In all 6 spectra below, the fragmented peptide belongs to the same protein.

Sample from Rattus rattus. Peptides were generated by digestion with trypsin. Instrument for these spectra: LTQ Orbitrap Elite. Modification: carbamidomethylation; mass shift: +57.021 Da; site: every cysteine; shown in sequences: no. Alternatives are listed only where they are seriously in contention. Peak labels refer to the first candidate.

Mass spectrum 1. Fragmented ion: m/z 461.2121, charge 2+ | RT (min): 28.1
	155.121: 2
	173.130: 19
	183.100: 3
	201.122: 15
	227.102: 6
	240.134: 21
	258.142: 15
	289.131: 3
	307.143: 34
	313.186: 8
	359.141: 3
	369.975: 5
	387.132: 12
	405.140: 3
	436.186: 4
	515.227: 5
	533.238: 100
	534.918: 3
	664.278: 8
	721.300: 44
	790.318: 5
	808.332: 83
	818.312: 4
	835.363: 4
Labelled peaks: 307.143 (y2+ +CK); 436.186 (y3+ +E); 533.238 (y4+ +P); 664.278 (y5+ +M); 721.300 (y6+ +G); 808.332 (y7+ +S); 201.122 (b2+ +LS); 258.142 (b3+ +G); 289.131 (y2-H2O+); 515.227 (y4-H2O+); 790.318 (y7-H2O+); 240.134 (b3-H2O+); 173.130 (a2+); 227.102 (int. PE); 387.132 (int. PEC)
Putative peptide: LSGMPECK - 99%

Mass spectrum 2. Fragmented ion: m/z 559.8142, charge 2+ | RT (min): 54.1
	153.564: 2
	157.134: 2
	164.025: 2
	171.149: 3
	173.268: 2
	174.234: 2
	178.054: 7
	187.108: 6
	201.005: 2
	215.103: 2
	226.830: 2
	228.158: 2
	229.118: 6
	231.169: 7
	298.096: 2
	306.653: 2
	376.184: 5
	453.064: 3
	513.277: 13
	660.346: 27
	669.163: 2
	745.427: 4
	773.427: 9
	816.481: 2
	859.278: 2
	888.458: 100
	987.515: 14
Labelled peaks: 231.169 (y2+ +VL); 513.277 (b4+); 660.346 (b5+ +F); 773.427 (b6+ +L); 888.458 (b7+ +D); 987.515 (b8+ +V); 187.108 (int. DV-CO); 215.103 (int. DV); 229.118 (int. LD); 376.184 (int. FLD)
Putative peptide: RNELFLDVL - 99%

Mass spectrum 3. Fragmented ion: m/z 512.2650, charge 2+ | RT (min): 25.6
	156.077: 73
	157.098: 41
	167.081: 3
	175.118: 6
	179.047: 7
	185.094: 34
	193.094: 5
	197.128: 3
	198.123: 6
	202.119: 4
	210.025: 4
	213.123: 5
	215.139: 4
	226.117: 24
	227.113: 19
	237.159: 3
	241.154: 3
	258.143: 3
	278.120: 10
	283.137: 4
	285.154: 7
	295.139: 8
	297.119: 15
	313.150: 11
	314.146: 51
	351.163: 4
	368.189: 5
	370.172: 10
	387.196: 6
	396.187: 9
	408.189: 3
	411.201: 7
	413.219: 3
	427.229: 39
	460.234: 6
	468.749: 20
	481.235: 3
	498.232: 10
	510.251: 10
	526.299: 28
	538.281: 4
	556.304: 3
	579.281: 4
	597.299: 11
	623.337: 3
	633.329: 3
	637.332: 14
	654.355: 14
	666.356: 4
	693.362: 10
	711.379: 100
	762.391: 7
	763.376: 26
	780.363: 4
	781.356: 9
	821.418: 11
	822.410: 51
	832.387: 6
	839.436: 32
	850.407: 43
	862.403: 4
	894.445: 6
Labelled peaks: 156.077 (y1+ +H); 227.113 (y2+ +A); 314.146 (y3+ +S); 427.229 (y4+ +L); 526.299 (y5+ +V); 654.355 (y6+ +Q); 711.379 (y7+ +G); 839.436 (y8+ +Q); 468.749 (y9++ +P); 185.094 (b2+ +SP); 313.150 (b3+ +Q); 370.172 (b4+ +G); 498.232 (b5+ +Q); 597.299 (b6+ +V); 637.332 (y6-NH3+); 821.418 (y8-H2O+); 822.410 (y8-NH3+); 460.234 (y9-NH3++); 167.081 (b2-H2O+); 295.139 (b3-H2O+); 693.362 (b7-NH3+); 157.098 (a2+); 285.154 (a3+); 198.123 (int. PQ-CO); 226.117 (int. PQ); 411.201 (int. PQGQ)
Putative peptide: SPQGQVLSAH - 99%

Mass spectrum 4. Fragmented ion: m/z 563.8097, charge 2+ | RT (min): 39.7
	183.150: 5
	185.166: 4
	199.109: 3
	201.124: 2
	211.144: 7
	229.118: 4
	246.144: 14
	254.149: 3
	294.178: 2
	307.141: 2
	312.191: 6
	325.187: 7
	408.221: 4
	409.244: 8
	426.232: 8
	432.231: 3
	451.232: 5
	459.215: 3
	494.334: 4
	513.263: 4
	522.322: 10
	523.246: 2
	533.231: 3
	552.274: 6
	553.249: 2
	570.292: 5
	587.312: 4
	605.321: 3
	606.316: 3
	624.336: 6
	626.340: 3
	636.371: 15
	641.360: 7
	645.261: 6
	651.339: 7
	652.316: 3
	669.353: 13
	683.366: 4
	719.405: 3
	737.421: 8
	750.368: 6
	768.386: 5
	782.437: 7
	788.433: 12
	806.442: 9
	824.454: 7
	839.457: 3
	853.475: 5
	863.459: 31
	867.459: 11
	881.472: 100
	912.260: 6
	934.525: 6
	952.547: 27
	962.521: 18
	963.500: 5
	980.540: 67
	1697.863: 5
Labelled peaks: 246.144 (y2+ +VQ); 211.144 (b2+ +IP); 312.191 (b3+ +T); 409.244 (b4+ +P); 636.371 (b6+ +LN); 737.421 (b7+ +T); 824.454 (b8+ +S); 881.472 (b9+ +G); 980.540 (b10+ +V); 229.118 (y2-NH3+); 294.178 (b3-H2O+); 719.405 (b7-H2O+); 806.442 (b8-H2O+); 863.459 (b9-H2O+); 962.521 (b10-H2O+); 183.150 (a2+); 853.475 (a9+); 952.547 (a10+); 199.109 (int. PT); 325.187 (int. PLN); 426.232 (int. TPLN); 513.263 (int. PLNTS); 570.292 (int. PLNTSG); 624.336 (int. PTPLNT)
Putative peptide: IPTPLNTSGVQ - 95%

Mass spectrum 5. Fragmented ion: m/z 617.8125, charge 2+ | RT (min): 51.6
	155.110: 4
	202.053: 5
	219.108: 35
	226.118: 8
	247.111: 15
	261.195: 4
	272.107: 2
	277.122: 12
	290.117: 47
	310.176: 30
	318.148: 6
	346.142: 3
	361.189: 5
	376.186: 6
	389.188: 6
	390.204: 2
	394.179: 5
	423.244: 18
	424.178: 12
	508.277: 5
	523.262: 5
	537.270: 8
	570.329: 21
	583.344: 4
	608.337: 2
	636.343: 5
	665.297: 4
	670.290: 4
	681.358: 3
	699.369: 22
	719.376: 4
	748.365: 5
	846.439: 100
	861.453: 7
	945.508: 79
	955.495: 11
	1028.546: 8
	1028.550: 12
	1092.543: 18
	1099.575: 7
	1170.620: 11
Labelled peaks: 310.176 (y2+ +YK); 570.329 (y4+ +FL); 699.369 (y5+ +E); 846.439 (y6+ +F); 945.508 (y7+ +V); 1092.543 (y8+ +M(ox)); 290.117 (b3+ +AAM(ox)); 389.188 (b4+ +V); 665.297 (b6+ +FE); 681.358 (y5-H2O+); 1028.546 (y8-CH4SO+); 1099.575 (y9-CH4SO+); 226.118 (b3-CH4SO+); 272.107 (b3-H2O+); 748.365 (b7-CH4SO+); 861.453 (b8-CH4SO+); 361.189 (a4+); 247.111 (int. M(ox)V); 318.148 (int. AM(ox)V); 376.186 (int. VFE); 390.204 (int. EFL); 394.179 (int. M(ox)VF); 537.270 (int. FEFL)
Putative peptide: AAM(ox)VFEFLYK - 99%

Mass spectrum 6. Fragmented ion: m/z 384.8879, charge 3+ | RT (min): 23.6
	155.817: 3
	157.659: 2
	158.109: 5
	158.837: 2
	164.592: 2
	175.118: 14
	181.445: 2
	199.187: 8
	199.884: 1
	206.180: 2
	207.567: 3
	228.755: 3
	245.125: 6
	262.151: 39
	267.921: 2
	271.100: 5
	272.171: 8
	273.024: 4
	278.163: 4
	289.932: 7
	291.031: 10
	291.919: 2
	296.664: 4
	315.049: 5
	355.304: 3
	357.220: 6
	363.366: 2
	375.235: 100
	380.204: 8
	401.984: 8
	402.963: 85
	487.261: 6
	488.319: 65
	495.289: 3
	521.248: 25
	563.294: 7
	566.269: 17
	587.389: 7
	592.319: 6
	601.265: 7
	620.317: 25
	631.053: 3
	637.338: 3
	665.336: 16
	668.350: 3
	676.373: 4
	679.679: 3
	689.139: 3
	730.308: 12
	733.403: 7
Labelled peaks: 175.118 (y1+ +R); 262.151 (y2+ +S); 375.235 (y3+ +I); 488.319 (y4+ +L); 587.389 (y5+ +V); 380.204 (b3+ +NHK); 566.269 (b5+ +GE); 665.336 (b6+ +V); 245.125 (y2-NH3+); 357.220 (y3-H2O+); 637.338 (a6+)
Putative peptide: NHKGEVLISR - 99%

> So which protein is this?
AP-2 complex subunit mu (Ap2m1, P84092, Rattus norvegicus).

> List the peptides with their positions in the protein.
NHKGEVLISR (9-18), AAMVFEFLYK (75-84), RNELFLDVL (170-178), SPQGQVLSAH (186-195), LSGMPECK (206-213), IPTPLNTSGVQ (324-334).

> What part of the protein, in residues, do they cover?
They cover 13% of the protein, 58 of its 435 residues.